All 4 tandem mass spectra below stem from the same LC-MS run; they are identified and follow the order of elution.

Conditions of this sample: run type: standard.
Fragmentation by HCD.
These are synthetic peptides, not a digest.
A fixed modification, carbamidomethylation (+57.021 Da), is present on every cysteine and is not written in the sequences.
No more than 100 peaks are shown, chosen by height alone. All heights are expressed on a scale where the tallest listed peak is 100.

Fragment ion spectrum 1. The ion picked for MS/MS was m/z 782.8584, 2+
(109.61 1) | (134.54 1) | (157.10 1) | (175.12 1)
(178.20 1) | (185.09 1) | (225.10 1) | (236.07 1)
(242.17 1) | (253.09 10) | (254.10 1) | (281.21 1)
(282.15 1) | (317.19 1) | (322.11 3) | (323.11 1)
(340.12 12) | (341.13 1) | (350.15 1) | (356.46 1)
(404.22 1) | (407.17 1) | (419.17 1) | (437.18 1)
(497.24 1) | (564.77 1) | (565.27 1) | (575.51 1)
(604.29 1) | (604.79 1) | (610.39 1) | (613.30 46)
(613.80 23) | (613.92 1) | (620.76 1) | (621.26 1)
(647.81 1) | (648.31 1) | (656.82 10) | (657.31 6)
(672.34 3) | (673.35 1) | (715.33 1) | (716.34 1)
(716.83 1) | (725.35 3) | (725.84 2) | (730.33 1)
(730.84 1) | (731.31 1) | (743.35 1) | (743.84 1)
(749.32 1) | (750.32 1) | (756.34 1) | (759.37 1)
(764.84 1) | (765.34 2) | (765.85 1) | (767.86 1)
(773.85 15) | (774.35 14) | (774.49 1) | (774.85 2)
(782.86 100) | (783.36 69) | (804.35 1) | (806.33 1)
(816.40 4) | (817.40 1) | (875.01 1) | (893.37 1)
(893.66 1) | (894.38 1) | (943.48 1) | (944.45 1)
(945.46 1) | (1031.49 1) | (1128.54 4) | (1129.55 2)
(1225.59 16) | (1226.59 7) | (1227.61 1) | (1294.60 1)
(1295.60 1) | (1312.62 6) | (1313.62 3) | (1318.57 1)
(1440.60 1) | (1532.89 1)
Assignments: 175.12 (y1), 317.19 (y3), 404.22 (y4), 672.34 (y7), 759.37 (y8), 816.40 (y9), 944.45 (y10), 1031.49 (y11), 1128.54 (y12), 564.77 (y12++), 1225.59 (y13), 613.30 (y13++), 1312.62 (y14), 656.82 (y14++), 725.35 (y15++), 253.09 (b2), 340.12 (b3), 437.18 (b4), 621.26 (b6), 749.32 (b7), 893.37 (b9), 604.29 (y13-H2O++), 1294.60 (y14-H2O), 647.81 (y14-H2O++), 716.34 (y15-H2O++), 716.83 (y15-NH3++), 322.11 (b3-H2O), 731.31 (b7-H2O), 225.10 (a2), 773.85 (p-H2O++), 782.86 (p++), 157.10 (int. SP-CO), 185.09 (int. SP), 282.15 (int. SPP), 254.10 (b2 13C), 341.13 (b3 13C), 565.27 (y12++ 13C), 604.79 (y13-H2O++ 13C), 613.80 (y13++ 13C), 648.31 (y14-H2O++ 13C), 657.31 (y14++ 13C), 673.35 (y7 13C), 725.84 (y15++ 13C), 750.32 (b7 13C), 774.35 (p-H2O++ 13C), 783.36 (p++ 13C), 817.40 (y9 13C), 894.38 (b9 13C), 945.46 (y10 13C), 1129.55 (y12 13C), 1226.59 (y13 13C), 1295.60 (y14-H2O 13C), 1313.62 (y14 13C)
Peptide matches:
1. DHSPPSQGSPGNSAAR [very high]
Order not shown by the fragments: P10-N12

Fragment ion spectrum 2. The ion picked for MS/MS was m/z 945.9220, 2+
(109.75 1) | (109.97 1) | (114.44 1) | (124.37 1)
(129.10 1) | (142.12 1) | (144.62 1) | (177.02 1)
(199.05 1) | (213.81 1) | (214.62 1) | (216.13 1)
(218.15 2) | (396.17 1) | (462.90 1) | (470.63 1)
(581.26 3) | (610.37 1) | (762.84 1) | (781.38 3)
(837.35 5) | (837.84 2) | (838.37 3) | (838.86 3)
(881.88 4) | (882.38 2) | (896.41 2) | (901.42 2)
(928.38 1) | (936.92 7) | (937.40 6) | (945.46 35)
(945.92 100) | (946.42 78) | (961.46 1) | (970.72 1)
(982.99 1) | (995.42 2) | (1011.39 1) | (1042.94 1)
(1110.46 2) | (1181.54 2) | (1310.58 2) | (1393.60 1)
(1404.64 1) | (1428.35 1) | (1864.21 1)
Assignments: 218.15 (y2), 781.38 (y6), 896.41 (y7), 1181.54 (y10), 1310.58 (y11), 216.13 (b2), 581.26 (b5), 995.42 (b9), 1110.46 (b10), 837.35 (b14++), 129.10 (y1-H2O), 936.92 (p-H2O++), 937.40 (p-NH3++), 945.92 (p++), 946.42 (p++ 13C)
Peptide matches:
1. SKSYDEGLDDYREDAK [high]
Order not shown by the fragments: S1-K2, S3-D5, G7-D9, Y11-D14, A15-K16

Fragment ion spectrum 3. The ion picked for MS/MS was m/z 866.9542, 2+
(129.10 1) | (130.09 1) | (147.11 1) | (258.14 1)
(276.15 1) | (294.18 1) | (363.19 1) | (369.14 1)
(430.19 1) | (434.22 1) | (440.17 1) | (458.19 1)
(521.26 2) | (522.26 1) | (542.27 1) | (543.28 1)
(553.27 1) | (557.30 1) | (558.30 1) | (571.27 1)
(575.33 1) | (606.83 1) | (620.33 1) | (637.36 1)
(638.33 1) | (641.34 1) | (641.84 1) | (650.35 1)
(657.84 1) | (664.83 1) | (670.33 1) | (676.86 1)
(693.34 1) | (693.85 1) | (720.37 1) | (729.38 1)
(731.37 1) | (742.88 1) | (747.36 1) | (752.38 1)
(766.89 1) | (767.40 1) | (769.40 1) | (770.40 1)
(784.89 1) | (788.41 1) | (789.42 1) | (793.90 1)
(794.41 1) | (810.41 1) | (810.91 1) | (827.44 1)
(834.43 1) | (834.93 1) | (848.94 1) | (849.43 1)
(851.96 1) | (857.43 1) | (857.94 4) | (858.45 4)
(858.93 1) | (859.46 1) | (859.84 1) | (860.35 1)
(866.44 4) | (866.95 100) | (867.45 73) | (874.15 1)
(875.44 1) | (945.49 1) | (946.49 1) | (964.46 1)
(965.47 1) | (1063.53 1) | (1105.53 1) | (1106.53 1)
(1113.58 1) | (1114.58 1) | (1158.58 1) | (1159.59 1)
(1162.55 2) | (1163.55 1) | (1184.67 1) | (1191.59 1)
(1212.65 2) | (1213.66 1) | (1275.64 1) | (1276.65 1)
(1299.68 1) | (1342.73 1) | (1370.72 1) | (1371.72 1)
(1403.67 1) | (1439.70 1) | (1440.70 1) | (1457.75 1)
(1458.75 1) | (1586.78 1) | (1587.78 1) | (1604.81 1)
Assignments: 147.11 (y1), 276.15 (y2), 363.19 (y3), 434.22 (y4), 521.26 (y5), 620.33 (y6), 788.41 (y8), 875.44 (y9), 1158.58 (y11), 657.84 (y12++), 731.37 (y13++), 766.89 (y14++), 810.41 (y15++), 575.33 (b5), 945.49 (b8), 1113.58 (b10), 557.30 (b10++), 1212.65 (b11), 606.83 (b11++), 1299.68 (b12), 650.35 (b12++), 1370.72 (b13), 1457.75 (b14), 729.38 (b14++), 1586.78 (b15), 793.90 (b15++), 129.10 (y1-H2O), 130.09 (y1-NH3), 258.14 (y2-H2O), 857.43 (y9-H2O), 571.27 (y11-NH3++), 558.30 (b5-NH3), 641.34 (b12-H2O++), 676.86 (b13-H2O++), 720.37 (b14-H2O++), 784.89 (b15-H2O++), 1342.73 (a13), 857.94 (p-H2O++), 866.95 (p++), 638.33 (int. PWSPAV), 522.26 (y5 13C), 641.84 (b12-H2O++ 13C), 767.40 (y14++ 13C), 789.42 (y8 13C), 794.41 (b15++ 13C), 810.91 (y15++ 13C), 858.45 (p-H2O++ 13C), 867.45 (p++ 13C), 946.49 (b8 13C), 1114.58 (b10 13C), 1159.59 (y11 13C), 1213.66 (b11 13C), 1371.72 (b13 13C), 1458.75 (b14 13C), 1587.78 (b15 13C)
Peptide matches:
1. LSAFRPWSPAVSASEK [very high]
Order not shown by the fragments: P6-W7, P9-A10

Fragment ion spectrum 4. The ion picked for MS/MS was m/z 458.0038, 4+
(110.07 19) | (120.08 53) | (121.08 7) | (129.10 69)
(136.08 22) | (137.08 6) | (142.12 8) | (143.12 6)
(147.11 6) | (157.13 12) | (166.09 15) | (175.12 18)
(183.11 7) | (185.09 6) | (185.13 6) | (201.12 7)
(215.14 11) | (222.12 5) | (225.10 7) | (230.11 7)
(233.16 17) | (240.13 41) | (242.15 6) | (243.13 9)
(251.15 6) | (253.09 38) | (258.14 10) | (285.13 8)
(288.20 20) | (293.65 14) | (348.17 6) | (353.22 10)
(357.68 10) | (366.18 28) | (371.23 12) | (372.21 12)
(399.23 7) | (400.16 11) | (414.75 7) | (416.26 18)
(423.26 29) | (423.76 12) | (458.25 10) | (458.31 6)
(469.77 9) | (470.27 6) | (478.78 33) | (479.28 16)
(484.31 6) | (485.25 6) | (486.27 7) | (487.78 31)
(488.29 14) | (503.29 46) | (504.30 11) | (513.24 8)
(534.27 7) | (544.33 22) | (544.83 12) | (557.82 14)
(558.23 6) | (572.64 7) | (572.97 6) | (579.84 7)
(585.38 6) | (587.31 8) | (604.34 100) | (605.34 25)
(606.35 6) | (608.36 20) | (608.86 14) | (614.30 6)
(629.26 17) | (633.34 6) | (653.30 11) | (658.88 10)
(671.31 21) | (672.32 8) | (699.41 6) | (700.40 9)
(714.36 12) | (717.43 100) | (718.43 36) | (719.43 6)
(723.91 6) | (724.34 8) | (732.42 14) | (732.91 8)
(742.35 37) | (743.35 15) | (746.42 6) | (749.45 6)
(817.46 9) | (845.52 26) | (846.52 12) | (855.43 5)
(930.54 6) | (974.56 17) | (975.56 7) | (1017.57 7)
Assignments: 175.12 (y1), 288.20 (y2), 416.26 (y3), 503.29 (y4), 604.34 (y5), 717.43 (y6), 845.52 (y7), 423.26 (y7++), 974.56 (y8), 487.78 (y8++), 544.33 (y9++), 579.84 (y10++), 608.36 (y11++), 658.88 (y12++), 732.42 (y13++), 572.64 (y15+++), 366.18 (b3), 513.24 (b4), 614.30 (b5), 671.31 (b6), 742.35 (b7), 855.43 (b8), 399.23 (y3-NH3), 486.27 (y4-NH3), 587.31 (y5-NH3), 699.41 (y6-H2O), 700.40 (y6-NH3), 414.75 (y7-NH3++), 478.78 (y8-H2O++), 723.91 (y13-NH3++), 348.17 (b3-H2O), 653.30 (b6-H2O), 724.34 (b7-H2O), 201.12 (a2), 714.36 (a7), 157.13 (int. AI-CO), 185.13 (int. AI), 215.14 (int. LT), 225.10 (int. DH-CO), 230.11 (int. TGA), 240.13 (int. EK-H2O), 242.15 (int. QI), 243.13 (int. IE), 253.09 (int. DH), 258.14 (int. EK), 285.13 (int. HF), 353.22 (int. IEK-H2O), 371.23 (int. IEK), 400.16 (int. DHF), 484.31 (int. IEKL), 110.07 (imm. H), 120.08 (imm. F), 121.08 (imm. F 13C), 423.76 (y7++ 13C), 479.28 (y8-H2O++ 13C), 488.29 (y8++ 13C), 504.30 (y4 13C), 544.83 (y9++ 13C), 572.97 (y15+++ 13C), 605.34 (y5 13C), 606.35 (y5 13C2), 608.86 (y11++ 13C), 672.32 (b6 13C), 718.43 (y6 13C), 719.43 (y6 13C2), 743.35 (b7 13C), 846.52 (y7 13C), 975.56 (y8 13C)
Peptide matches:
1. LDHFTGAIEKLTSQIR [very high]
Order not shown by the fragments: D2-H3